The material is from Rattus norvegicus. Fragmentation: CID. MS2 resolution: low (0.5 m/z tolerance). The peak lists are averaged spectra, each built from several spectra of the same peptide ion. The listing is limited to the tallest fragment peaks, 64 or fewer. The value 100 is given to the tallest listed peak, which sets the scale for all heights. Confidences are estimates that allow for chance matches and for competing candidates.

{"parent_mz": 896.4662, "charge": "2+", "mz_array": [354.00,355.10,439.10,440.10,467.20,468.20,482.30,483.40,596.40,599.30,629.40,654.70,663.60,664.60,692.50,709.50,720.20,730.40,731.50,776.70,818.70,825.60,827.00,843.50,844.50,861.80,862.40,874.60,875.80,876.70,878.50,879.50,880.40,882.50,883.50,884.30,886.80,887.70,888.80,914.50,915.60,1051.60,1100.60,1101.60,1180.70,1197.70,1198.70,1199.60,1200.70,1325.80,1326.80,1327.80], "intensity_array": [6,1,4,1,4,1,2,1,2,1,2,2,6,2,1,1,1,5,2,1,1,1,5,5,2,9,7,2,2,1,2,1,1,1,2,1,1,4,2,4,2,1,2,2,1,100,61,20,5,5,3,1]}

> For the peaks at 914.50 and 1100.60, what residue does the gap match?
Between the peaks lies a gap of 186.10, matching tryptophan (W), for which the residue mass is 186.08.

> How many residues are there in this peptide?
The peptide is 15 residues long.

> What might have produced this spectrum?
C[Pyro-carbamidomethyl]PLLKPWALTFSYGR (prob. 99%)

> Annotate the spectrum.
467.20 is b4, 468.20 is b4 isotope, 482.30 is y4, 629.40 is y5, 663.60 is y11(2+), 730.40 is y6, 731.50 is y6 isotope, 843.50 is y7, 844.50 is y7 isotope, 878.50 is b7, 879.50 is b7 isotope, 887.70 is parent-H2O(2+), 914.50 is y8, 915.60 is y8 isotope, 1100.60 is y9, 1101.60 is y9 isotope, 1197.70 is y10, 1198.70 is y10 isotope, 1325.80 is y11, 1326.80 is y11 isotope